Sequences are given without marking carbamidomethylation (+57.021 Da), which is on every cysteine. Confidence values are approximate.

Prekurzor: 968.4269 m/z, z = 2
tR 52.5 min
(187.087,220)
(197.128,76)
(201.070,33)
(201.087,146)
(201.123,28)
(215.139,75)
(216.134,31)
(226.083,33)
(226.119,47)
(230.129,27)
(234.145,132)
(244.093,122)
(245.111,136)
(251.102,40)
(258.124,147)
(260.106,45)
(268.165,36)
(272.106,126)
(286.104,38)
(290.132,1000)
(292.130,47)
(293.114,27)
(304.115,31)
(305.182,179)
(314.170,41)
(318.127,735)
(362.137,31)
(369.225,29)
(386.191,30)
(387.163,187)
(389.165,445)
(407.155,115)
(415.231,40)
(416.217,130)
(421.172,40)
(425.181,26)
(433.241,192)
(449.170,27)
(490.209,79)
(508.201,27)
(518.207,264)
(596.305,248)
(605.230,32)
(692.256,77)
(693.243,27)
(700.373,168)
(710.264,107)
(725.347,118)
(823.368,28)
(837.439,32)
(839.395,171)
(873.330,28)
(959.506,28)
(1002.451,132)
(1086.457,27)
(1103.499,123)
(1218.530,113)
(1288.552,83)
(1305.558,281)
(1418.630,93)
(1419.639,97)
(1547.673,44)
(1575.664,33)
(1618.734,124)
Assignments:
234.145: y2
305.182: y3
433.241: y4
596.305: y5
725.347: y6
839.395: y7
1002.451: y8
1103.499: y9
1218.530: y10
1305.558: y11
1418.630: y12
1547.673: y13
1618.734: y14
318.127: b2
389.165: b3
518.207: b4
216.134: y2-H2O
415.231: y4-H2O
416.217: y4-NH3
290.132: a2
490.209: a4
201.087: int. AE
201.123: int. IS
226.083: int. NE-H2O
230.129: int. WA-CO
244.093: int. NE
258.124: int. WA
286.104: int. SDT-H2O
292.130: int. YQ
293.114: int. EY
304.115: int. SDT
314.170: int. AEI
387.163: int. WAE
407.155: int. YNE
421.172: int. EYQ
508.201: int. TYNE
1419.639: y12 iso1
Top candidate: MWAEISDTYNEYQASK 99%
PTMs: none
Formula: C85H122N20O30S
Calculated mass: 1934.8356 Da
Precursor mass error: +1.9 ppm
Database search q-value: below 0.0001
Taxon: Leishmania mexicana
Neutral mass: 1934.839 Da

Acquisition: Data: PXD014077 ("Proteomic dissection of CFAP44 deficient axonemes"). The sample material stems from Leishmania mexicana MHOM/GT/2001/U1103. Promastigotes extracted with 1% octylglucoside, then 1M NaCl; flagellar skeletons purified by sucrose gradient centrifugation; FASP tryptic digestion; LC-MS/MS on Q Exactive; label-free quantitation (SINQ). Conditions of this sample: strain: MHOM/GT/2001/U1103 Cas9 T7; material: flagellar skeletons (axonemes) of promastigotes; genotype: parental (Cas9 T7); extract: detergent- and salt-insoluble flagellar skeleton fraction. Protein digestion was performed with trypsin. Fragmentation was carried out by HCD, with Q Exactive as the instrument.